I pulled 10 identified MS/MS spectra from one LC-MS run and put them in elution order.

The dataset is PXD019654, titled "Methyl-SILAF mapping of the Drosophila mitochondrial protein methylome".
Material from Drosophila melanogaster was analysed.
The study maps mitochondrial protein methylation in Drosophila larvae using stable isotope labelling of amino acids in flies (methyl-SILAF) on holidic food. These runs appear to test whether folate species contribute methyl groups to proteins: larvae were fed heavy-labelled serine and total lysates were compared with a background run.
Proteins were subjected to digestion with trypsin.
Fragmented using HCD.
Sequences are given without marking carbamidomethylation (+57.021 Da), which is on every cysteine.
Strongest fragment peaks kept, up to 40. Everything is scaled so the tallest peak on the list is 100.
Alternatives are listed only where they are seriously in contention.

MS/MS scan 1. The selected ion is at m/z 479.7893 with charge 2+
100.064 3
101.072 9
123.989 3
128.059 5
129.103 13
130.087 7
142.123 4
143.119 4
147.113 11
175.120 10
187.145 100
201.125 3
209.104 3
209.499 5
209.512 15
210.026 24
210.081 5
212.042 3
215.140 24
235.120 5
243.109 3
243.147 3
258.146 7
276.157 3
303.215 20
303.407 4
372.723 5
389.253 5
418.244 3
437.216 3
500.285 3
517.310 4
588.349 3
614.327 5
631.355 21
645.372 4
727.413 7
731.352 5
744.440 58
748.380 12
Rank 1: TIINQNKK
Conf.: near certain
Next best: none close
Molecular formula: C41H75N13O13
Order taken from the database: T1-I2, N6-K7
Assigned peaks: 147.113 (y1), 389.253 (y3), 517.310 (y4), 631.355 (y5), 744.440 (y6), 372.723 (y6(2+)), 215.140 (b2), 129.103 (y1-H2O), 130.087 (y1-NH3), 500.285 (y4-NH3), 614.327 (y5-NH3), 727.413 (y6-NH3), 187.145 (a2), 243.109 (int(NQ)), 243.147 (int(NK)), 101.072 (imm. Q)

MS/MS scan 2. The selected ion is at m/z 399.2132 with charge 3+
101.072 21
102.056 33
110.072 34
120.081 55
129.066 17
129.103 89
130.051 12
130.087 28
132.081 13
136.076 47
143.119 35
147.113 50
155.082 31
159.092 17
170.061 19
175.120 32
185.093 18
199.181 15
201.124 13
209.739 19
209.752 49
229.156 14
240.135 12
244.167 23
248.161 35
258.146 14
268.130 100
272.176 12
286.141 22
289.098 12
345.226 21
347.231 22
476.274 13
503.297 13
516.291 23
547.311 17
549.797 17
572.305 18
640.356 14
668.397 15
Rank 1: DKLYEAEVTK
Conf.: near certain
Next best: none close
Molecular formula: C53H86N12O19
Protein: Aminomethyltransferase (Gcst, Q5BII9)
Location: 386-395
Taxon: Drosophila melanogaster
Order taken from the database: D1-E5
Assigned peaks: 147.113 (y1), 248.161 (y2), 347.231 (y3), 476.274 (y4), 547.311 (y5), 129.103 (y1-H2O), 130.087 (y1-NH3), 102.056 (imm. E), 136.076 (imm. Y)

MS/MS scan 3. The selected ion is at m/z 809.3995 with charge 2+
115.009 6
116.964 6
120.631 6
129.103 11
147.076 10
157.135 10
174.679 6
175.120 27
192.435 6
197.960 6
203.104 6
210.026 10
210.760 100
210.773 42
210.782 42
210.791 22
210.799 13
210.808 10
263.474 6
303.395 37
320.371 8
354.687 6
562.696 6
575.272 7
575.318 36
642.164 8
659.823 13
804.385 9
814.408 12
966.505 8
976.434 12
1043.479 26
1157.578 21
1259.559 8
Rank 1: AIDSVRGDNDSEALR
Conf.: very likely
Next best: none close
Molecular formula: C64H108N22O27
Protein: MICOS complex subunit Mic60 (Mitofilin, P91928)
Location: 420-434
Taxon: Drosophila melanogaster
Order taken from the database: A1-D3, S4-R6, G7-D8, N9-D10, S11-E12, A13-L14
Assigned peaks: 175.120 (y1), 575.318 (y5), 804.385 (y7), 976.434 (y9), 659.823 (y12(2+)), 814.408 (b8), 1043.479 (b10), 1259.559 (b12), 157.135 (a2)

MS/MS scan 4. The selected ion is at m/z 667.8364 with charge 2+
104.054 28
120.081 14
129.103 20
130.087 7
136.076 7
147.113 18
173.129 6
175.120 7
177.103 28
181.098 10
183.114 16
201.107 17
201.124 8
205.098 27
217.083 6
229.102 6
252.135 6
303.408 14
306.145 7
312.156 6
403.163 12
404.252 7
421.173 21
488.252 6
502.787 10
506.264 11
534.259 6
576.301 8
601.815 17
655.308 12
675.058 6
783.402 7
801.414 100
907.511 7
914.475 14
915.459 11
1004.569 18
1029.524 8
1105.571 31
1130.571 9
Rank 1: GFTDIPQGDEKK
Conf.: near certain
Next best: none close
Molecular formula: C58H91N15O21
Order taken from the database: G1-F2, P6-Q7, G8-D9, E10-K11
Assigned peaks: 147.113 (y1), 404.252 (y3), 576.301 (y5), 801.414 (y7), 1029.524 (y9), 1130.571 (y10), 205.098 (b2), 306.145 (b3), 421.173 (b4), 534.259 (b5), 129.103 (y1-H2O), 130.087 (y1-NH3), 783.402 (y7-H2O), 506.264 (y9-H2O(2+)), 403.163 (b4-H2O), 177.103 (a2), 217.083 (int(TD)), 655.308 (int(PQGDEK)), 120.081 (imm. F)

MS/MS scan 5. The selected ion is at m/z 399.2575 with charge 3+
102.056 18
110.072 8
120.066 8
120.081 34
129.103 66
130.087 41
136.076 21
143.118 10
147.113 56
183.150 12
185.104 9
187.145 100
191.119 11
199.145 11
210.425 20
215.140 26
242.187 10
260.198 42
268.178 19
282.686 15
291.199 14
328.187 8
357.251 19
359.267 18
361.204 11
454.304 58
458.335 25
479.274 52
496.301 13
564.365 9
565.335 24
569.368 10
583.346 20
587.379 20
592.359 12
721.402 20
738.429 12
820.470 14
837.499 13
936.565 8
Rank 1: KRPNIEVVLK
Conf.: near certain
Next best: none close
Molecular formula: C54H98N16O14
Protein: Large ribosomal subunit protein bL9m (mRpL9, Q9VF89)
Location: 64-73
Taxon: Drosophila melanogaster
Order taken from the database: K1-N4
Assigned peaks: 147.113 (y1), 260.198 (y2), 359.267 (y3), 458.335 (y4), 587.379 (y5), 496.301 (b4), 738.429 (b6), 837.499 (b7), 936.565 (b8), 129.103 (y1-H2O), 130.087 (y1-NH3), 242.187 (y2-H2O), 569.368 (y5-H2O), 268.178 (b2-NH3), 479.274 (b4-NH3), 592.359 (b5-NH3), 721.402 (b6-NH3), 361.204 (b6-NH3(2+)), 820.470 (b7-NH3), 199.145 (int(VV)), 328.187 (int(EVV)), 102.056 (imm. E)

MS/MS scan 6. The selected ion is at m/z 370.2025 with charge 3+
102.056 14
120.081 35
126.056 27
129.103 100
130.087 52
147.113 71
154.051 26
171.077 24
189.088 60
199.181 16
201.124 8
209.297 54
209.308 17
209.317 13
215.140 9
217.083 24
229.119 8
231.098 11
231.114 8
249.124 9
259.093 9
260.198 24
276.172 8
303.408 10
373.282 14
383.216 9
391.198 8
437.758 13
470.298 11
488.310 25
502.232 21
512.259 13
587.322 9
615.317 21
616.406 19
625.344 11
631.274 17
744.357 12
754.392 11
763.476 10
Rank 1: SEEFKDIIK
Conf.: near certain
Next best: none close
Molecular formula: C50H81N11O17
Protein: fumarate hydratase (Fum1, Q8SXM1)
Location: 207-215
Taxon: Drosophila melanogaster
Order taken from the database: S1-E2
Assigned peaks: 147.113 (y1), 260.198 (y2), 373.282 (y3), 488.310 (y4), 616.406 (y5), 763.476 (y6), 217.083 (b2), 129.103 (y1-H2O), 130.087 (y1-NH3), 470.298 (y4-H2O), 437.758 (y7-H2O(2+)), 189.088 (a2), 201.124 (int(DI-CO)), 229.119 (int(DI)), 231.098 (int(EE-CO)), 259.093 (int(EE)), 276.172 (int(FK)), 391.198 (int(FKD)), 102.056 (imm. E), 120.081 (imm. F)

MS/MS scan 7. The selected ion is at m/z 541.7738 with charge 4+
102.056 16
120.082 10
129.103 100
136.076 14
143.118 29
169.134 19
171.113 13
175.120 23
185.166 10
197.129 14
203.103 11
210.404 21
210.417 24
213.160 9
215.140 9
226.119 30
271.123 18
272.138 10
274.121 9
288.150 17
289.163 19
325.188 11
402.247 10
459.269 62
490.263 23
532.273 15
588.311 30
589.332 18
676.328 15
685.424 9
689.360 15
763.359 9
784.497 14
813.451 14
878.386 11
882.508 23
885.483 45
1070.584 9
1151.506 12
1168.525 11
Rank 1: MRPFSGSDCLKPVTEGINR
Conf.: near certain
Next best: none close
Molecular formula: C91H150N28O29S2
Protein: Sphingosine-1-phosphate lyase (Sply, Q9V7Y2)
Location: 1-19
Taxon: Drosophila melanogaster
Order taken from the database: M1-R2, P3-F4, S5-G6, C9-L10, P12-V13
Assigned peaks: 175.120 (y1), 289.163 (y2), 402.247 (y3), 459.269 (y4), 588.311 (y5), 689.360 (y6), 885.483 (y8), 288.150 (b2), 532.273 (b4), 676.328 (b6), 763.359 (b7), 878.386 (b8), 1151.506 (b10), 272.138 (y2-NH3), 271.123 (b2-NH3), 143.118 (int(GI-CO)), 169.134 (int(PV-CO)), 171.113 (int(GI)), 197.129 (int(PV)), 274.121 (int(CL)), 102.056 (imm. E), 120.082 (imm. F)

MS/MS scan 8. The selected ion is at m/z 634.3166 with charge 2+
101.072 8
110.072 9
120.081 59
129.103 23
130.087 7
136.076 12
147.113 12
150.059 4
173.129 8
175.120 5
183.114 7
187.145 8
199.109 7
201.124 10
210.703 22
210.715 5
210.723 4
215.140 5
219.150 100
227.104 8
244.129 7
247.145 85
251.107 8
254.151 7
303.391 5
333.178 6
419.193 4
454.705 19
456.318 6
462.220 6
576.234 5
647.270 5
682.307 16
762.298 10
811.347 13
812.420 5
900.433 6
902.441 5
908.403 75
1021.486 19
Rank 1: FVLPEGYEADK
Conf.: near certain
Next best: none close
Molecular formula: C59H86N12O19
Protein: Heat shock protein 22 (Hsp22, P02515)
Location: 111-121
Taxon: Drosophila melanogaster
Order taken from the database: F1-V2, G6-Y7, A9-D10
Assigned peaks: 147.113 (y1), 333.178 (y3), 462.220 (y4), 682.307 (y6), 811.347 (y7), 908.403 (y8), 454.705 (y8(2+)), 1021.486 (y9), 247.145 (b2), 129.103 (y1-H2O), 130.087 (y1-NH3), 244.129 (y2-H2O), 219.150 (a2), 199.109 (int(PE-CO)), 227.104 (int(PE)), 576.234 (int(PEGYE)), 647.270 (int(PEGYEA)), 120.081 (imm. F), 136.076 (imm. Y)

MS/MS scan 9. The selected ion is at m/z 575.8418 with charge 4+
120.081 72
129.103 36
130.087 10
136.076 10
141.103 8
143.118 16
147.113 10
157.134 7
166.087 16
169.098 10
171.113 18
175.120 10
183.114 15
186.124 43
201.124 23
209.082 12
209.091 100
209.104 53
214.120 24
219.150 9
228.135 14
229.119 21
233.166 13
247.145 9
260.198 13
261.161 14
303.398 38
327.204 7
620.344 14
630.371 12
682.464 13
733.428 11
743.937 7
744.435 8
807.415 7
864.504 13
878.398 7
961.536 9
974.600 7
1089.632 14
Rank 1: NVIFVAGLGGIGLDTSKELLKR
Conf.: very likely
Next best: none close
Molecular formula: C104H178N28O30
Order taken from the database: N1-V2, F4-V5, A6-L8, G9-I11, G12-L13, T15-K21
Assigned peaks: 175.120 (y1), 974.600 (y8), 1089.632 (y9), 630.371 (y11(2+)), 743.937 (y14(2+)), 864.504 (y17(2+)), 214.120 (b2), 327.204 (b3), 186.124 (a2), 228.135 (int(VAG)), 120.081 (imm. F), 744.435 (y14(2+) isotope)

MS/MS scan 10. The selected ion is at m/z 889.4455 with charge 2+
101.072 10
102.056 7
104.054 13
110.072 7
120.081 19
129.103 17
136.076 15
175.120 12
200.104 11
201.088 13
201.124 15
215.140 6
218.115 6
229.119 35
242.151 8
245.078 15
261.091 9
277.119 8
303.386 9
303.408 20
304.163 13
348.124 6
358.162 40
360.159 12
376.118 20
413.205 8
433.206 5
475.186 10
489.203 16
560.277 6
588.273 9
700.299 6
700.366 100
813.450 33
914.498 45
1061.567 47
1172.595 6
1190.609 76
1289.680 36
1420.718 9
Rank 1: LDEMVEFTLPGLEER
Conf.: near certain
Next best: none close
Molecular formula: C78H124N18O27S
Protein: ATPase family AAA domain-containing protein 3A homolog (bor, Q9VEX6)
Location: 473-487
Taxon: Drosophila melanogaster
Order taken from the database: L1-D2, P10-L12
Assigned peaks: 175.120 (y1), 304.163 (y2), 433.206 (y3), 700.366 (y6), 813.450 (y7), 914.498 (y8), 1061.567 (y9), 1190.609 (y10), 1289.680 (y11), 1420.718 (y12), 229.119 (b2), 358.162 (b3), 489.203 (b4), 588.273 (b5), 1172.595 (y10-H2O), 201.124 (a2), 560.277 (a5), 215.140 (int(TL)), 245.078 (int(DE)), 261.091 (int(EM)), 277.119 (int(EF)), 360.159 (int(EMV)), 376.118 (int(DEM)), 475.186 (int(DEMV)), 102.056 (imm. E), 104.054 (imm. M), 120.081 (imm. F)